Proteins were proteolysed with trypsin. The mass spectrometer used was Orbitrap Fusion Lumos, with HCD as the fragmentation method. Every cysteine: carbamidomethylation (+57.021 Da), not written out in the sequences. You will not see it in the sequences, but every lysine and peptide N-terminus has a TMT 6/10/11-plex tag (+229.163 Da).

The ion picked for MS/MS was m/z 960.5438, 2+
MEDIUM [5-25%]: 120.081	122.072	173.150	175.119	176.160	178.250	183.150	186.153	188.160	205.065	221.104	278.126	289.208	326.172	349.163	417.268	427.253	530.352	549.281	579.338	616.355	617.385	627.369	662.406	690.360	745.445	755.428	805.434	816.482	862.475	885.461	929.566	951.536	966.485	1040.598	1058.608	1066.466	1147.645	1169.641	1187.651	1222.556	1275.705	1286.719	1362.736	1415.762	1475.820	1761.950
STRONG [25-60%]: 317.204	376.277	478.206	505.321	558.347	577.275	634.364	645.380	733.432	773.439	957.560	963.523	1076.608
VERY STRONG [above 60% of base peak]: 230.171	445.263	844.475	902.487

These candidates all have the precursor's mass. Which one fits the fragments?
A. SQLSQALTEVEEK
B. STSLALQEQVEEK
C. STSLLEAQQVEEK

Option A: SQLSQALTEVEEK.

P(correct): 0.99
Matched peaks:
| m/z | ion |
|---|---|
| 376.277 | y1 |
| 505.321 | y2 |
| 634.364 | y3 |
| 733.432 | y4 |
| 862.475 | y5 |
| 963.523 | y6 |
| 1076.608 | y7 |
| 1147.645 | y8 |
| 1275.705 | y9 |
| 1362.736 | y10 |
| 1475.820 | y11 |
| 317.204 | b1 |
| 445.263 | b2 |
| 558.347 | b3 |
| 645.380 | b4 |
| 773.439 | b5 |
| 844.475 | b6 |
| 957.560 | b7 |
| 1058.608 | b8 |
| 1187.651 | b9 |
| 1286.719 | b10 |
| 1415.762 | b11 |
| 616.355 | y3-H2O |
| 427.253 | b2-H2O |
| 627.369 | b4-H2O |
| 755.428 | b5-H2O |
| 1040.598 | b8-H2O |
| 1169.641 | b9-H2O |
| 289.208 | a1 |
| 417.268 | a2 |
| 530.352 | a3 |
| 617.385 | a4 |
| 745.445 | a5 |
| 816.482 | a6 |
| 929.566 | a7 |
| 951.536 | precursor-H2O²⁺ |
| 230.171 | intact tag |